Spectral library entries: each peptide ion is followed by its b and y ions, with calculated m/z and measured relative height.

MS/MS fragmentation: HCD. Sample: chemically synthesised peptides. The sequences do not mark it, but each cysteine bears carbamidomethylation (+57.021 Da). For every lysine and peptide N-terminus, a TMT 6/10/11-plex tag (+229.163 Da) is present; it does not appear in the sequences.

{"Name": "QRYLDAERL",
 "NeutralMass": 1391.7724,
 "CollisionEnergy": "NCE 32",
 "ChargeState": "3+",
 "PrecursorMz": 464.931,
 "m_z": [132.102, 257.669, 288.203, 339.200, 358.229, 395.742, 453.256, 488.283, 488.774, 553.296, 603.310, 716.394, 879.457],
 "I": [5, 24, 12, 5, 6, 4, 100, 52, 14, 42, 48, 14, 9],
 "assignment": ["y1", "b2^2", "y2", "b3^2", "b1", "b4^2", "b5^2", "y4", "b6^2", "b7^2", "y5", "y6", "y7"]}

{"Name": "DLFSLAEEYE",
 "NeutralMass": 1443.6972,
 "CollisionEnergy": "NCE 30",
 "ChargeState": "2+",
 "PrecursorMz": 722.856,
 "m_z": [148.060, 311.124, 345.197, 440.166, 458.281, 569.209, 605.350, 692.382, 805.466, 876.503, 1005.545, 1134.588, 1297.651],
 "I": [29, 100, 6, 4, 7, 2, 18, 40, 68, 70, 59, 100, 2],
 "assignment": ["y1", "y2", "b1", "y3", "b2", "y4", "b3", "b4", "b5", "b6", "b7", "b8", "b9"]}

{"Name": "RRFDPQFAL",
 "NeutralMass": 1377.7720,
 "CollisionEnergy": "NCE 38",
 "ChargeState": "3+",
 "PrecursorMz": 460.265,
 "m_z": [132.102, 203.139, 271.690, 402.738, 451.264, 515.293, 588.827, 624.346, 804.468],
 "I": [12, 4, 4, 100, 5, 32, 7, 1, 4],
 "assignment": ["y1", "y2", "b2^2", "b4^2", "b5^2", "b6^2", "b7^2", "b8^2", "b4"]}

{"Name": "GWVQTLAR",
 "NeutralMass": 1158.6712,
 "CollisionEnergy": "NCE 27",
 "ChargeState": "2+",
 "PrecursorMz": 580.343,
 "m_z": [175.119, 246.156, 287.192, 359.240, 460.288, 473.271, 572.339, 588.346, 687.415, 700.398, 801.446, 873.494, 914.530, 985.567],
 "I": [100, 6, 23, 6, 6, 19, 38, 11, 12, 18, 25, 6, 17, 23],
 "assignment": ["y1", "y2", "b1", "y3", "y4", "b2", "b3", "y5", "y6", "b4", "b5", "y7", "b6", "b7"]}

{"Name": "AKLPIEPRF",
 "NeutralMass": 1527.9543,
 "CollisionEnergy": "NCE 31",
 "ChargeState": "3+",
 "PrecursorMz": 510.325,
 "m_z": [166.086, 301.207, 329.736, 386.278, 419.240, 434.805, 491.347, 555.868, 614.884, 658.465, 758.420, 771.549, 871.504],
 "I": [1, 1, 4, 14, 46, 1, 14, 100, 3, 1, 9, 1, 2],
 "assignment": ["y1", "b1", "b2^2", "b3^2", "y3", "b4^2", "b5^2", "b6^2", "y8^2", "b2", "y6", "b3", "y7"]}

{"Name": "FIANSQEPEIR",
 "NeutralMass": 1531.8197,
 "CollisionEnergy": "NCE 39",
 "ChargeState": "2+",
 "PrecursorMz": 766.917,
 "m_z": [175.119, 288.203, 377.239, 386.203, 417.246, 490.323, 514.298, 561.360, 643.341, 675.403, 762.435, 771.400, 858.432, 890.493, 972.474, 1019.536, 1043.512, 1116.589, 1156.596, 1245.631],
 "I": [52, 100, 87, 2, 2, 45, 92, 29, 6, 27, 17, 5, 11, 20, 13, 34, 28, 1, 25, 10],
 "assignment": ["y1", "y2", "b1", "y6^2", "y3", "b2", "y4", "b3", "y5", "b4", "b5", "y6", "y7", "b6", "y8", "b7", "y9", "b8", "y10", "b9"]}

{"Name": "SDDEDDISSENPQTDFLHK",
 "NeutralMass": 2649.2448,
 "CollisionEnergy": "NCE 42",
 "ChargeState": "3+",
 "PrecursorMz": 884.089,
 "m_z": [257.171, 313.713, 317.202, 376.276, 387.247, 432.229, 444.761, 513.335, 547.256, 607.840, 626.419, 676.299, 773.487, 791.326, 888.514, 906.353, 989.562, 1019.437, 1106.469, 1193.501, 1214.673, 1322.543, 1436.586],
 "I": [19, 3, 6, 72, 1, 18, 1, 61, 34, 3, 16, 14, 12, 26, 5, 100, 8, 11, 5, 3, 4, 3, 3],
 "assignment": ["y2^2", "y3^2", "b1", "y1", "y4^2", "b2", "y5^2", "y2", "b3", "y8^2", "y3", "b4", "y4", "b5", "y5", "b6", "y6", "b7", "b8", "b9", "y8", "b10", "b11"]}